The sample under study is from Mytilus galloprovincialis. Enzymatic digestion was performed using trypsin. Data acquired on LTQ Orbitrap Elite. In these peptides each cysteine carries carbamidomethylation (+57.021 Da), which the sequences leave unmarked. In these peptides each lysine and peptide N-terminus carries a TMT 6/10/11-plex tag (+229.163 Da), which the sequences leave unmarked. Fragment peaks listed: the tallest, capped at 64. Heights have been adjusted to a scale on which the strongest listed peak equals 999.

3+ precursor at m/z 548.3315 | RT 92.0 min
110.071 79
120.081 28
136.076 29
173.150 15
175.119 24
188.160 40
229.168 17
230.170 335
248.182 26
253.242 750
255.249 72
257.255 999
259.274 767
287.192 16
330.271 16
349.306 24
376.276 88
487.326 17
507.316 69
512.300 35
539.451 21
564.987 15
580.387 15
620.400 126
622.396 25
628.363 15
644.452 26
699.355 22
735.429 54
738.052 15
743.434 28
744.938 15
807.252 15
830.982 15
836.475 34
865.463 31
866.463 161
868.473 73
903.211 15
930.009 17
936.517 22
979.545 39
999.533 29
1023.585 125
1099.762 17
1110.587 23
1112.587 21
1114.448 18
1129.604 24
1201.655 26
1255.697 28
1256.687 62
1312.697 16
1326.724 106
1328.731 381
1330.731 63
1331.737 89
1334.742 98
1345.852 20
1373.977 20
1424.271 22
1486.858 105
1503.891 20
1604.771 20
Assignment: GKYTDIMK (confidence 0.90)
PTMs: only the fixed ones | Precursor mass error: -0.4 ppm | Explained intensity: 17% | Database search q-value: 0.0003 | Observed mass: 1641.973 Da | Order not fixed by the main ion series: none
Explained peaks:
376.276  y1 +K
507.316  y2 +M
620.400  y3 +I
735.429  y4 +D
836.475  y5 +T
999.533  y6 +Y
287.192  b1 +G
644.452  b2 +K
1023.585  b5 +YTD
512.300  b5(2+)
136.076  immonium Y
230.170  intact tag